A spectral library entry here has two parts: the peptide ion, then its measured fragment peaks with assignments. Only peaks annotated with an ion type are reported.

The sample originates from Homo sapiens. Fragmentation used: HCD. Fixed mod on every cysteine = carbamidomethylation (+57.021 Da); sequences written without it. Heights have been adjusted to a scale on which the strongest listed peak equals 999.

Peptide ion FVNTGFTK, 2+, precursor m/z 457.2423
120.081 999 imm. F
129.102 55 y(1)-H2O
130.086 27 y(1)-NH3
147.113 50 y(1)
188.105 15 internal NT-CO
198.088 13 internal NT-H2O
205.097 12 internal GF
216.098 94 internal NT
219.149 408 a(2)
230.151 28 y(2)-H2O
247.144 43 b(2)
248.162 98 y(2)
249.124 13 internal FT
255.108 19 internal NTG-H2O
273.120 53 internal NTG
306.145 25 internal TGF
395.230 34 y(3)
420.188 17 internal NTGF
452.250 62 y(4)
553.299 56 y(5)
649.331 23 y(6)-H2O
650.319 62 y(6)-NH3
667.341 151 y(6)
766.410 33 y(7)
Probability: 0.99